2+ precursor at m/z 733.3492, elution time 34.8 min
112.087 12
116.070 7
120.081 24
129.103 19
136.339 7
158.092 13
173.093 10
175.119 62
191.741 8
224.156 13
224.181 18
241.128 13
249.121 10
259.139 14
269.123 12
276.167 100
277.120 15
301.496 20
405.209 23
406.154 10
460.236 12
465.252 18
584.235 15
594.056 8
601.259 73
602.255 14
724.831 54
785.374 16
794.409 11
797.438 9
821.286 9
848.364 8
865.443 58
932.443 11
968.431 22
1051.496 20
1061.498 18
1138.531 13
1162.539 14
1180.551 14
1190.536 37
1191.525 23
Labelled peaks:
  175.119 y1
  276.167 y2
  405.209 y3
  794.409 y6
  865.443 y7
  1051.496 y9
  1180.551 y10
  601.259 b5
  785.374 b7
  932.443 b8
  1061.498 b9
  1190.536 b10
  158.092 y1-NH3
  259.139 y2-NH3
  1162.539 y10-H2O
  269.123 b2-NH3
  584.235 b5-NH3
  724.831 prec-NH3²⁺
  249.121 int FE-CO
  277.120 int FE
  112.087 imm. R-NH3
  120.081 imm. F
Ranking:
- REEADALFEETR, probability 0.99
Modifications: none
Calculated mass: 1464.6845 Da
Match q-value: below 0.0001
From protein: Cellulose-binding protein (OGH68_25175, A0ABY6IFF8)
Residues: 156-167
Protein's organism: Streptomyces peucetius
Neutral mass: 1464.684 Da
Residues whose order the peaks leave open: R1-E2, A4-D5

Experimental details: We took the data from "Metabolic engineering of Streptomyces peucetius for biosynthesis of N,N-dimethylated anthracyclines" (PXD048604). The sample was obtained from Streptomyces peucetius subsp. caesius. Digestion protease: trypsin. The instrument was Q Exactive HF, and the fragmentation method was HCD.